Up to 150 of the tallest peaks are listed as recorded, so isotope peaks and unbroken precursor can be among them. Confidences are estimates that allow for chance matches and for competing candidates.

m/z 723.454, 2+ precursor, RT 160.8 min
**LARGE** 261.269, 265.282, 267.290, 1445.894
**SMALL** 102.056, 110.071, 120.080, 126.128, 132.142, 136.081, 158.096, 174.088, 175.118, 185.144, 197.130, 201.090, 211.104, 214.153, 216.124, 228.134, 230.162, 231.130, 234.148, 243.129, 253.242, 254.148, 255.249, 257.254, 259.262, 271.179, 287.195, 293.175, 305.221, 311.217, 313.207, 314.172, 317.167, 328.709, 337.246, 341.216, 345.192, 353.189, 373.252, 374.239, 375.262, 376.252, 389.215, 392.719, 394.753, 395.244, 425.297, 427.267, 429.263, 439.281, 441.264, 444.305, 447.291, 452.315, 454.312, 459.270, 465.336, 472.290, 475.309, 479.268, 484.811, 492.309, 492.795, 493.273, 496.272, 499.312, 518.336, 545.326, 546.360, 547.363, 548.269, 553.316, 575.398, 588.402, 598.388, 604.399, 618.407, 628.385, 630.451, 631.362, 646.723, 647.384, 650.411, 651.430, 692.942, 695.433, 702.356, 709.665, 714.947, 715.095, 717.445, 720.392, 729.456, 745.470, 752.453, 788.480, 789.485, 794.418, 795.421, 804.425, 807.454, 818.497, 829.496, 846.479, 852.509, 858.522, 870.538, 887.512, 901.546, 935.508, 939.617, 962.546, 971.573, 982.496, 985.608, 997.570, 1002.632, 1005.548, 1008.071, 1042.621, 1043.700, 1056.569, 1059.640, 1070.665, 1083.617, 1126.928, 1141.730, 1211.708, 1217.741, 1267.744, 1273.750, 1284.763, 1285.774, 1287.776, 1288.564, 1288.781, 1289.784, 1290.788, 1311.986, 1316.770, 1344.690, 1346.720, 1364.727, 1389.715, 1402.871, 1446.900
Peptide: (+304.21)-AVLEALTGVLR, probability 0.90
PTMs: a TMTpro tag on the N-terminus; Formula: C59[13C]7H117N15[15N]2O18; Explained intensity: 38%; Bonds covered: 8 of 10; Measured neutral mass: 1444.893 Da; Specificity: one end was not made by the enzyme; Order not fixed by the main ion series: L6-T7, V9-L10
Fragment matches: imm. E at 102.056, tag reporter at 126.128, tag reporter at 132.142, y1 at 175.118, y2-17 at 271.179, b1 at 376.252, y4-17 at 427.267, b2 at 475.309, b3 at 588.402, p-17(2+) at 714.947, b4 at 717.445, y7 at 729.456, b5 at 788.480, b5 iso1 at 789.485, y9 at 971.573, b7 at 1002.632, b8 at 1059.640, y10 at 1070.665, p at 1445.894, p iso1 at 1446.900

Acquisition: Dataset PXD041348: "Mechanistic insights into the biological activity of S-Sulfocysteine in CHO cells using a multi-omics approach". Derived from Cricetulus griseus. The sample: run type: fraction series; strain: CHO-K1 GS; material: cells; extract: tryptic peptides, high pH reversed-phase fraction; fraction: fraction 4. Peptides were generated by digestion with trypsin. Instrument: timsTOF Pro.